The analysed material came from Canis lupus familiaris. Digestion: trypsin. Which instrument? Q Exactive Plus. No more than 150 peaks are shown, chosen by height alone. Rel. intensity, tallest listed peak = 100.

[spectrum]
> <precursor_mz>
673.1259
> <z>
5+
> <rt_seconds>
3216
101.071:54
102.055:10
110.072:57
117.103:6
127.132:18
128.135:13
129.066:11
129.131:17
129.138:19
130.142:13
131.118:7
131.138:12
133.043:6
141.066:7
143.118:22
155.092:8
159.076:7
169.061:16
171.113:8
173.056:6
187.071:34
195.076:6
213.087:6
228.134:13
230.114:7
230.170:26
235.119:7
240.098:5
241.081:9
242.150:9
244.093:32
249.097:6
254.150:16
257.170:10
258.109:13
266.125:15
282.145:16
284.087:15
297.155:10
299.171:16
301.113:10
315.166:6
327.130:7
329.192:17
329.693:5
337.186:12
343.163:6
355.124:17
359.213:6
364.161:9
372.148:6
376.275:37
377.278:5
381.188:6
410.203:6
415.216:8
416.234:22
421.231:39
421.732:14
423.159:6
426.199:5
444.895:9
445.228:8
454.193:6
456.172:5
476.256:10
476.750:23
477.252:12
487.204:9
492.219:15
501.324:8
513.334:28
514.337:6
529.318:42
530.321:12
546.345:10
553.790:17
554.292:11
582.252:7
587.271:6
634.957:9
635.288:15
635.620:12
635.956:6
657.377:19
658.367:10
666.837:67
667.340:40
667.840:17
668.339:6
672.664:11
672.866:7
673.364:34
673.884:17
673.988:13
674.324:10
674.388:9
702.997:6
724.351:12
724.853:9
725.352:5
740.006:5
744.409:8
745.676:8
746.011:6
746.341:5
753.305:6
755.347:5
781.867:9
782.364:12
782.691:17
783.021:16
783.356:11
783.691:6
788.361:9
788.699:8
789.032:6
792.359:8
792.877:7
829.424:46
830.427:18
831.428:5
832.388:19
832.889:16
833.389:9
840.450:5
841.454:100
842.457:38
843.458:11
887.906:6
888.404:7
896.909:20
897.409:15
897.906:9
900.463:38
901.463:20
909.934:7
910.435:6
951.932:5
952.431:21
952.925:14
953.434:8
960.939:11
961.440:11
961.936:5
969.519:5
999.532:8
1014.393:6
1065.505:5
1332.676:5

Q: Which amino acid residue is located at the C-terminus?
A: Lysine [K].

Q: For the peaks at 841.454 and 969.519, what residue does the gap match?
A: gap=128.065; residue=glutamine (Q); residue mass=128.059

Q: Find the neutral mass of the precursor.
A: Result 3360.593 Da; calc: (m/z − 1.00728) × 5.

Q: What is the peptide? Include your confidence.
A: (tmt)-EGLQGDAVQETDAPHHDPEHQPAC(cam)HK(tmt) [very high, 99%]

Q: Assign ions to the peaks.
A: 376.275 -> y1, 513.334 -> y2, 257.170 -> y2 2+, 337.186 -> y3 2+, 744.409 -> y4, 841.454 -> y5, 421.231 -> y5 2+, 969.519 -> y6, 553.790 -> y7 2+, 1332.676 -> y9, 666.837 -> y9 2+, 444.895 -> y9 3+, 724.351 -> y10 2+, 792.877 -> y11 2+, 909.934 -> y13 2+, 745.676 -> y17 3+, 788.361 -> y18 3+, 359.213 -> b1, 416.234 -> b2, 529.318 -> b3, 657.377 -> b4, 829.424 -> b6, 900.463 -> b7, 999.532 -> b8, 476.750 -> y6-NH3 2+, 501.324 -> a3, 143.118 -> internal-GL-CO, 159.076 -> internal-DA-CO, 171.113 -> internal-GL, 173.056 -> internal-GD, 187.071 -> internal-DA, 213.087 -> internal-DP, 228.134 -> internal-VQ, 230.114 -> internal-QE-CO, 235.119 -> internal-PH, 240.098 -> internal-QE-H2O, 242.150 -> internal-LQ, 244.093 -> internal-GDA, 258.109 -> internal-QE, 266.125 -> internal-HQ, 297.155 -> internal-QPA, 299.171 -> internal-GLQ, 301.113 -> internal-QGD, 343.163 -> internal-GDAV, 364.161 -> internal-PEH, 487.204 -> internal-PHHD, 492.219 -> internal-PEHQ, 101.071 -> imm Q, 102.055 -> imm E, 110.072 -> imm H, 133.043 -> imm C(cam), 230.170 -> intact tag, 127.132 -> reporter ion, 128.135 -> reporter ion, 129.131 -> reporter ion, 129.138 -> reporter ion, 130.142 -> reporter ion, 131.138 -> reporter ion, 377.278 -> y1 M+1, 421.732 -> y5 2+ M+1, 445.228 -> y9 3+ M+1, 477.252 -> y6-NH3 2+ M+1, 514.337 -> y2 M+1, 530.321 -> b3 M+1, 554.292 -> y7 2+ M+1, 667.340 -> y9 2+ M+1, 667.840 -> y9 2+ M+2, 668.339 -> y9 2+ M+3, 724.853 -> y10 2+ M+1, 725.352 -> y10 2+ M+2, 746.011 -> y17 3+ M+1, 746.341 -> y17 3+ M+2, 788.699 -> y18 3+ M+1, 789.032 -> y18 3+ M+2, 830.427 -> b6 M+1, 831.428 -> b6 M+2, 842.457 -> y5 M+1, 843.458 -> y5 M+2, 901.463 -> b7 M+1, 910.435 -> y13 2+ M+1

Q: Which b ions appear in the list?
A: b1, b2, b3, b4, b6, b7 and b8.

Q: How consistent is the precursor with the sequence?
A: theoretical_mz=673.1262; error=-0.5 ppm.

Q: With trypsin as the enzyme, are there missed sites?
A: Missed sites: 0.

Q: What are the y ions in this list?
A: y1, y2, y3, y4, y5, y6, y7, y9, y10, y11, y13, y17 and y18.